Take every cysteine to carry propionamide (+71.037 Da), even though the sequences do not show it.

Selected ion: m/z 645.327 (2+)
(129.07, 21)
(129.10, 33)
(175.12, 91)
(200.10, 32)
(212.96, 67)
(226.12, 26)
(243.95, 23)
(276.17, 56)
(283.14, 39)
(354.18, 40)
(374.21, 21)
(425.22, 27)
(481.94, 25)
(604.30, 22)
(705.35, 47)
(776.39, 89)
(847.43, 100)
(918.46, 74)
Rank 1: GAATAAAATETAQR 0.99
Mods: none
Bonds covered: 9 of 13
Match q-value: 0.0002
From protein: Ferrochelatase, mitochondrial (FECH, P22600)
Neutral mass: 1288.639 Da
Termini: one end was not made by the enzyme
Fragment ions:
(129.07, 21) [b(2)]
(129.10, 33) [unknown]
(175.12, 91) [y(1)]
(200.10, 32) [b(3)]
(212.96, 67) [unknown]
(226.12, 26) [unknown]
(243.95, 23) [unknown]
(276.17, 56) [unknown]
(283.14, 39) [b(4)-H2O]
(354.18, 40) [b(5)-H2O]
(374.21, 21) [y(3)]
(425.22, 27) [b(6)-H2O]
(481.94, 25) [unknown]
(604.30, 22) [y(5)]
(705.35, 47) [y(6)]
(776.39, 89) [y(7)]
(847.43, 100) [y(8)]
(918.46, 74) [y(9)]

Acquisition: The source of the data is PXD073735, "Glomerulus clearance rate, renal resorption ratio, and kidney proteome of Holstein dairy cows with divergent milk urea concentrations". The sample material stems from Bos taurus. Conditions of this sample: strain: German Holstein; material: kidney cortex and medulla; medium: total mixed ration, 15% crude protein. enzyme=trypsin. For these measurements the instrument was Q Exactive HF.